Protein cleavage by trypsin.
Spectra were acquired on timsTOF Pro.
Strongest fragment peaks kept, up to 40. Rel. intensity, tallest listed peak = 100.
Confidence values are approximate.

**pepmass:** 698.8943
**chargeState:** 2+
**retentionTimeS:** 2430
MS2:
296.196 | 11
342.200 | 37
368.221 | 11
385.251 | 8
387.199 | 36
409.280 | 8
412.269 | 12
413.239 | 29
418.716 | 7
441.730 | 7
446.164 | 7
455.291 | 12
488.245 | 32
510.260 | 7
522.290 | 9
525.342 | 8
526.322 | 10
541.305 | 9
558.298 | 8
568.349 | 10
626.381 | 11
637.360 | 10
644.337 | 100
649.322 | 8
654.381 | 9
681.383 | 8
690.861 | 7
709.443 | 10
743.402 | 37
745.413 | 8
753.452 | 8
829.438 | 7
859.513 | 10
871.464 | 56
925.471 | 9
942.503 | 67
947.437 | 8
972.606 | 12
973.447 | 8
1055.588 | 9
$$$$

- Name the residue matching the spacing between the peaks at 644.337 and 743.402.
  The step is 99.065; valine (V) has residue mass 99.068 and matches it.

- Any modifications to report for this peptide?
  No modifications to list.

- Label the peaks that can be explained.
  y6 at 644.337, y9 at 942.503, y8 at 871.464, b3 at 342.200, y7 at 743.402, y3 at 387.199, y4 at 488.245, int(DLLA) at 413.239, b4 at 455.291, b6-17 at 637.360, b5 at 526.322, y9-17 at 925.471, b6 at 654.381, y10 at 1055.588, b7 at 753.452

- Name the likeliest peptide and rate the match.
  LDLLAQVGVTPDR
Confidence: 99%

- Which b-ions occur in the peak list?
  b3, b4, b5, b6 and b7.

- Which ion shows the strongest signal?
  m/z 644.337 is due to y6, that is, the last 6 residues (GVTPDR), charge 1+.

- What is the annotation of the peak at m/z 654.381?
  You are looking at b6 at m/z 654.381, which corresponds to the first 6 residues (LDLLAQ), charge 1+.

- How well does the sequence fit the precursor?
  With a calculated m/z of 698.8934, the error comes to +1.3 ppm.